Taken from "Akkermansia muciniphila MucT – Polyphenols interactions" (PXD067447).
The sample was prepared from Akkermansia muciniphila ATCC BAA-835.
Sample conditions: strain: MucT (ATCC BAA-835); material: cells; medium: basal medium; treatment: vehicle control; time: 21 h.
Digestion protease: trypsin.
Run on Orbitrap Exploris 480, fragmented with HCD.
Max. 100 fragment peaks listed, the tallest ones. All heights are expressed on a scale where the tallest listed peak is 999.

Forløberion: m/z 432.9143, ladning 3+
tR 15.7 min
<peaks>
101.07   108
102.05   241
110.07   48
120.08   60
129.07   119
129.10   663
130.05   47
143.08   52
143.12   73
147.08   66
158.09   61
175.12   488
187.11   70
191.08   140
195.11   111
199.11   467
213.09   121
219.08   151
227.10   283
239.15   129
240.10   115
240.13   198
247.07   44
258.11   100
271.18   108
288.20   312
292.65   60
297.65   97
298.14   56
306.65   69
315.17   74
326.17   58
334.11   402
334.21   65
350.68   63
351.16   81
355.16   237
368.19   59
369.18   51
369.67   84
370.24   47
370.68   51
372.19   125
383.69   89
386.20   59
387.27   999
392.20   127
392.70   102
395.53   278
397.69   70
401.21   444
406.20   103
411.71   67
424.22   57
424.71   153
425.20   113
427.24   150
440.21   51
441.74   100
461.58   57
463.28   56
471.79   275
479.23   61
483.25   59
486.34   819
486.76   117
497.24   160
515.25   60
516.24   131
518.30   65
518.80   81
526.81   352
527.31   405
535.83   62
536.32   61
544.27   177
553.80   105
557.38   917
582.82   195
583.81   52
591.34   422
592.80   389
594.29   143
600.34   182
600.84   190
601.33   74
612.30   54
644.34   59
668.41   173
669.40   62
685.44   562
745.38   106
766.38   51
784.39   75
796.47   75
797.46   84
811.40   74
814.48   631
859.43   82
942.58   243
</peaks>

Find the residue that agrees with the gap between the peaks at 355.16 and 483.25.
The gap amounts to 128.09; the matching residue is lysine (K) at residue mass 128.09.

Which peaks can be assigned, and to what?
175.12 = y1, 288.20 = y2, 387.27 = y3, 486.34 = y4, 557.38 = y5, 685.44 = y6, 814.48 = y7, 942.58 = y8, 471.79 = y8(2+), 600.34 = y10(2+), 227.10 = b2, 355.16 = b3, 483.25 = b4, 612.30 = b5, 306.65 = b5(2+), 370.68 = b6(2+), 811.40 = b7, 406.20 = b7(2+), 158.09 = y1-NH3, 271.18 = y2-NH3, 370.24 = y3-NH3, 668.41 = y6-NH3, 796.47 = y7-H2O, 463.28 = y8-NH3(2+), 526.81 = y9-H2O(2+), 527.31 = y9-NH3(2+), 591.34 = y10-H2O(2+), 594.29 = b5-H2O, 297.65 = b5-H2O(2+), 298.14 = b5-NH3(2+), 397.69 = b7-NH3(2+), 199.11 = a2, 427.24 = prec-NH3(3+), 240.10 = int(EQ-H2O), 258.11 = int(EQ), 368.19 = int(EQK-H2O), 386.20 = int(EQK), 515.25 = int(EQKE), 101.07 = Q immonium, 102.05 = E immonium, 600.84 = y10(2+) 13C

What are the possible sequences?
{"PEQKEQAVVIR": "99%"}

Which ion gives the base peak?
It is y3 at m/z 387.27: the last 3 residues (VIR), charge 1+.

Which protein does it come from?
Pantothenate synthetase (panC, B2UND0), residues 196 to 206.

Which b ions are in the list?
b2, b3, b4, b5, b6 and b7.